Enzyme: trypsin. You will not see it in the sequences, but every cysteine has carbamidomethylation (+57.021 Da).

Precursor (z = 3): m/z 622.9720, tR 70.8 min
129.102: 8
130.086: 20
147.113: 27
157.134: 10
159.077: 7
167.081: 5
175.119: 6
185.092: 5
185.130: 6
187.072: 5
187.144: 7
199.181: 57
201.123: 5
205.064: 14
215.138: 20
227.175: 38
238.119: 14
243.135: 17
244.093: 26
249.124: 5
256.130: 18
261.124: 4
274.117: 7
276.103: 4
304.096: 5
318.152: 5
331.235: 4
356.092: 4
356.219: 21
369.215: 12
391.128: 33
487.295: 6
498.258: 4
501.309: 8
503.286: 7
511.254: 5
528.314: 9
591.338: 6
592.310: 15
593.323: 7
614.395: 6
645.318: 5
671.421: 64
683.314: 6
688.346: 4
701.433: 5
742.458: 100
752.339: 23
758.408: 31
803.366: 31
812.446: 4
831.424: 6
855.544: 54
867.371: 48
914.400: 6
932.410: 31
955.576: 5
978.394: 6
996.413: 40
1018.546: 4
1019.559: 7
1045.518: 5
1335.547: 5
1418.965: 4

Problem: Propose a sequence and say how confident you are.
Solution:
* LLEFPSALEDCNM[Oxidation]AIK - 99%

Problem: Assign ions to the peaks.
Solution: y1 = 147.11 | y3 = 331.24 | y5 = 592.31 | y6 = 752.34 | y7 = 867.37 | y8 = 996.41 | b2 = 227.18 | b3 = 356.22 | b4 = 503.29 | b7 = 758.41 | y1-H2O = 129.10 | y1-NH3 = 130.09 | y5-CH4SO = 528.31 | y6-CH4SO = 688.35 | y7-CH4SO = 803.37 | y8-CH4SO = 932.41 | y8-H2O = 978.39 | a2 = 199.18 | int PSA-H2O = 238.12 | int PSA = 256.13 | int PSAL = 369.22 | int PSALE = 498.26

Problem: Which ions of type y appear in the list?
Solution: y1, y3, y5, y6, y7 and y8.

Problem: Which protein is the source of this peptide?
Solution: STI1 domain-containing protein (SMACR_01394, A0A8S8ZUE7), residues 431 to 446.